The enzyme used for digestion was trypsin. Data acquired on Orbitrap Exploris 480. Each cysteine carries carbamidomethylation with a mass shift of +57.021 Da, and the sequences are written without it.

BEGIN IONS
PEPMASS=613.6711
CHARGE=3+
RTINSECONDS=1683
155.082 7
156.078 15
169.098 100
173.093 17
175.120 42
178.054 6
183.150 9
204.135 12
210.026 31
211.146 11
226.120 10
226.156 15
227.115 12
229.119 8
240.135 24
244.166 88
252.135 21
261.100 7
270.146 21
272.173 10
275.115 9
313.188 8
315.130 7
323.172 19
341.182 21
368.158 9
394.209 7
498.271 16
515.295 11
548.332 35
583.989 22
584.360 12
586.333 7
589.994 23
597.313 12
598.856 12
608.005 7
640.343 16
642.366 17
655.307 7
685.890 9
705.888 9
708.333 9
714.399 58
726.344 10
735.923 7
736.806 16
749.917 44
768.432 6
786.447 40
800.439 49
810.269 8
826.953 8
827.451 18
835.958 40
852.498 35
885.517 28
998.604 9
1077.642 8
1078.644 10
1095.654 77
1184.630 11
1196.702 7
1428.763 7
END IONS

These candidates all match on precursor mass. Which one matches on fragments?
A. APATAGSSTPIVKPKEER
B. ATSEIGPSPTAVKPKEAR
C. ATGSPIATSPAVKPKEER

Candidate A.

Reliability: confident, 99%
What each peak is: y1 (175.120) | y6 (786.447) | y7 (885.517) | y8 (998.604) | y9 (1095.654) | y9^2 (548.332) | y10 (1196.702) | y10^2 (598.856) | y11^2 (642.366) | y12^2 (685.890) | y13^2 (714.399) | y14^2 (749.917) | y15^2 (800.439) | y16^2 (835.958) | y17^3 (589.994) | b2 (169.098) | b3 (240.135) | b4 (341.182) | b16^2 (768.432) | y5-H2O (640.343) | y9-H2O (1077.642) | y13-NH3^2 (705.888) | y16-H2O^2 (826.953) | y16-NH3^2 (827.451) | b4-H2O (323.172) | b5-H2O (394.209) | b9-H2O (726.344) | a4 (313.188) | internal AT-H2O (155.082) | internal AT (173.093) | internal PI-CO (183.150) | internal PI (211.146) | internal KP (226.156) | internal PAT-H2O (252.135) | internal PAT (270.146) | y9-H2O isotope (1078.644)